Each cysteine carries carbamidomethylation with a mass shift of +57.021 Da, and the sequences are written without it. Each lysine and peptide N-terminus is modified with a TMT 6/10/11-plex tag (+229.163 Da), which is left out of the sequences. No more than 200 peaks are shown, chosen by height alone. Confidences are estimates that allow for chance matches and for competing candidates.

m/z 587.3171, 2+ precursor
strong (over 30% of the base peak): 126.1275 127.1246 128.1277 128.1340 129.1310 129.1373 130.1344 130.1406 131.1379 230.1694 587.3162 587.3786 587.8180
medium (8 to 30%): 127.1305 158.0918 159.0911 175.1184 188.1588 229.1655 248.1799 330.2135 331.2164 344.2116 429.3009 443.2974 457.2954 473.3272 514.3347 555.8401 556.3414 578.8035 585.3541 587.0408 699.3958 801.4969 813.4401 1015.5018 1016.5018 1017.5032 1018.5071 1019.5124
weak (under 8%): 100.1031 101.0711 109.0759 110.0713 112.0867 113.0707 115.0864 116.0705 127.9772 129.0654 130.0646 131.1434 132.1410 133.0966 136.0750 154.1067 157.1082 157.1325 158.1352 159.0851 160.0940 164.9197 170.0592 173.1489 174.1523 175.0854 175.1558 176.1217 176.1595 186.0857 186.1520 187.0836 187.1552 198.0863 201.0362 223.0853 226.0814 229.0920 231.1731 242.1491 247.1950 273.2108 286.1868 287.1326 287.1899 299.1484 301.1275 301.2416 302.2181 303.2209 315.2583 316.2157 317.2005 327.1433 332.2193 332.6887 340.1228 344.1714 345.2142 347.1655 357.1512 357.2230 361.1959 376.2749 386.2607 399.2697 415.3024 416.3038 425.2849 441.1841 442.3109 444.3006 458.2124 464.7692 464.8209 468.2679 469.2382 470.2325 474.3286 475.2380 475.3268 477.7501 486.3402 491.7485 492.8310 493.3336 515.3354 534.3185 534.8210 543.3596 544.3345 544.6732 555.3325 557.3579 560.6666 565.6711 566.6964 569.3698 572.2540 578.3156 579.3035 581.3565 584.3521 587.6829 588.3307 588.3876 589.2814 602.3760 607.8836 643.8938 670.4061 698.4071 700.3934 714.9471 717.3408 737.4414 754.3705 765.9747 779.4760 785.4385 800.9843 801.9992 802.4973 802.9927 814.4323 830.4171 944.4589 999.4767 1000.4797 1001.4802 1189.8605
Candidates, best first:
1) NIQNNWR: 99%
Monoisotopic mass: 1172.6253 Da; Mass error: -4.9 ppm; Intensity explained: 64%; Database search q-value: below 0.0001; Observed mass: 1172.620 Da; Order not shown by the fragments: none
Assigned peaks:
  101.0711 immonium Q
  112.0867 immonium R-NH3
  126.1275 reporter ion
  127.1246 reporter ion
  127.1305 reporter ion
  128.1277 reporter ion
  128.1340 reporter ion
  129.1310 reporter ion
  129.1373 reporter ion
  130.1344 reporter ion
  130.1406 reporter ion
  131.1379 reporter ion
  131.1434 reporter ion
  132.1410 reporter ion M+1
  157.1082 y1-H2O
  158.0918 y1-NH3
  159.0911 immonium W
  160.0940 immonium W M+1
  175.1184 y1
  176.1217 y1 M+1
  230.1694 intact tag
  231.1731 intact tag M+1
  316.2157 a1
  344.1714 y2-NH3
  344.2116 b1
  345.2142 b1 M+1
  357.1512 int(QNN)
  361.1959 y2
  429.3009 a2
  457.2954 b2
  458.2124 y3-NH3
  470.2325 int(IQNN)
  475.2380 y3
  557.3579 a3
  572.2540 y4-NH3
  578.3156 p-H2O^2
  578.8035 p-NH3^2
  579.3035 p-NH3^2 M+1
  585.3541 b3
  587.3162 p^2
  587.8180 p^2 M+1
  589.2814 y4
  699.3958 b4
  700.3934 b4 M+1
  717.3408 y5
  785.4385 a5
  813.4401 b5
  830.4171 y6

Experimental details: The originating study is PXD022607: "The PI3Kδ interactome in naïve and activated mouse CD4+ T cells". Organism of origin: Mus musculus. Sample details: material: CD4+ T cell blasts; extract: streptavidin affinity purification; mixed: p110δ-AviTag vs control pull-down, unstimulated vs TCR-stimulated. The peptides come from proteins digested with trypsin. MS/MS on Q Exactive Plus, fragmentation by HCD.